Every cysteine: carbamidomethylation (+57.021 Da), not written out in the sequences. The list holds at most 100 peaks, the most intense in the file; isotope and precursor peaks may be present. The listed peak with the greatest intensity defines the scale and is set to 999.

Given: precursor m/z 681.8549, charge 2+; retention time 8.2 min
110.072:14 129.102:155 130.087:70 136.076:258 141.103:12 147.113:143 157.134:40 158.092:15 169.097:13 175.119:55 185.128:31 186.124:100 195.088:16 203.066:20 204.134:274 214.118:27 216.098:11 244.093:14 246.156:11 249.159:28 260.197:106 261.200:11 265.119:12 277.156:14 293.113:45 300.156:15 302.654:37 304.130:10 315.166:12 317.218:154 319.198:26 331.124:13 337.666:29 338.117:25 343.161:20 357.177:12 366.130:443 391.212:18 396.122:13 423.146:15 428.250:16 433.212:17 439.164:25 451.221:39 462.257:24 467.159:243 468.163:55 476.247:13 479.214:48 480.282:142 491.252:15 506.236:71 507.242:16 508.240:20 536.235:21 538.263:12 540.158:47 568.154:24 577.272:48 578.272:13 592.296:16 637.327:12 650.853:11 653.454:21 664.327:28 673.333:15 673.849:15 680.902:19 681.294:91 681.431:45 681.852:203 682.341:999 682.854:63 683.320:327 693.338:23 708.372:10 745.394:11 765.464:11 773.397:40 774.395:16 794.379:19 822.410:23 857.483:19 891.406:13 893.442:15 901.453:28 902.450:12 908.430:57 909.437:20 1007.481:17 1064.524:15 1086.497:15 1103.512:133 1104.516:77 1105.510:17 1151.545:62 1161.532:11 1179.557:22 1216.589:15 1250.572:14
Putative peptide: RFSDAPVQSDIK
Confidence: almost certain, 99%
Molecular formula: C59H95N17O20
Calculated monoisotopic mass: 1361.6939 Da
Error: +1.0 ppm
Bonds covered: 8 of 11
Protein match: Uncharacterized protein (LOC100825082, I1GLJ6)
Residues: 81-92
Order taken from the database: R1-S3, S9-D10
Peak labels: 147.113 [y1 +K] | 260.197 [y2 +I] | 462.257 [y4 +SD] | 857.483 [y8] | 391.212 [b3 +RFS] | 506.236 [b4 +D] | 577.272 [b5 +A] | 337.666 [b6(2+) +P] | 773.397 [b7 +V] | 901.453 [b8 +Q] | 1103.512 [b10 +SD] | 1216.589 [b11 +I] | 129.102 [y1-H2O] | 130.087 [y1-NH3] | 1086.497 [b10-NH3] | 745.394 [a7] | 673.333 [precursor-NH3(2+)] | 681.852 [precursor(2+)] | 315.166 [int. VQS] | 331.124 [int. QSD] | 261.200 [y2 M+1] | 507.242 [b4 M+1] | 578.272 [b5 M+1] | 774.395 [b7 M+1] | 902.450 [b8 M+1] | 1104.516 [b10 M+1] | 1105.510 [b10 M+2]

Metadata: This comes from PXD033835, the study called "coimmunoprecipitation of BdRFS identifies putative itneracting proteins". Taxon: Brachypodium distachyon. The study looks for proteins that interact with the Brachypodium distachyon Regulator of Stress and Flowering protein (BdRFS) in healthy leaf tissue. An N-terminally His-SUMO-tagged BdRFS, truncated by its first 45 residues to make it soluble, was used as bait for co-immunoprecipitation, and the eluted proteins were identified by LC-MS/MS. Conditions of this sample: material: leaf; health: healthy; extract: co-immunoprecipitation eluate, in-gel trypsin digest. The proteins were cleaved with trypsin. Run on Q Exactive HF, fragmented with HCD.